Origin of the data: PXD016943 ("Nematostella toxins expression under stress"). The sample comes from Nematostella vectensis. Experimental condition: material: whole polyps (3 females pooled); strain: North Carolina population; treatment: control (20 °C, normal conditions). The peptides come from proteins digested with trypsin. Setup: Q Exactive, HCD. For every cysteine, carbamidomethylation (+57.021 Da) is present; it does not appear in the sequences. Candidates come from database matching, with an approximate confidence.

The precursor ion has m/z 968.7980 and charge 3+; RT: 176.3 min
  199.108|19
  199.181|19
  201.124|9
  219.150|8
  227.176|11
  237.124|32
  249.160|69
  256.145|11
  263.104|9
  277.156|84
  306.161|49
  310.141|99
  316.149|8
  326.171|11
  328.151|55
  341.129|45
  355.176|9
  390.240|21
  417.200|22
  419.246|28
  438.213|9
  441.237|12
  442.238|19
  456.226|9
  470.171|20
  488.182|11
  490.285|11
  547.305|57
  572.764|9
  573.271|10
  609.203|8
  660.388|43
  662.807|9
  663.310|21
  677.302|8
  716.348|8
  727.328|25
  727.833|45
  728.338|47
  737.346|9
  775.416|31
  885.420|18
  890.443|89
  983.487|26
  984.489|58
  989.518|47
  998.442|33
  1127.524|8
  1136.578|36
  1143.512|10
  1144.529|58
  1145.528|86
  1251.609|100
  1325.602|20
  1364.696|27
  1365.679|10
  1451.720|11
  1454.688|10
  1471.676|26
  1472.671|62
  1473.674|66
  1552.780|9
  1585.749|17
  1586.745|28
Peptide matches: {"YIITTCMDPWATSIDFVDDLGAIMR": "99%"}
Mods: only the fixed ones
Elemental formula: C129H198N30O40S3
Monoisotopic mass: 2903.3544 Da
Mass error: +6.1 ppm
Explained intensity: 42%
Bond coverage: 16 of 24
Species: Nematostella vectensis
Neutral mass: 2903.372 Da
Order taken from the database: Y1-I2, T4-D8, P9-A11, M24-R25
Peak labels: 249.16: a2; 277.16: b2; 306.16: y2; 316.15: internal SID; 355.18: internal PWA; 390.24: b3; 417.20: internal TSID; 419.25: y3; 456.23: internal PWAT; 490.29: y4; 547.31: y5; 660.39: y6; 775.42: y7; 890.44: y8; 989.52: y9; 998.44: b8; 1136.58: y10; 1251.61: y11; 1364.70: y12; 1451.72: y13; 1552.78: y14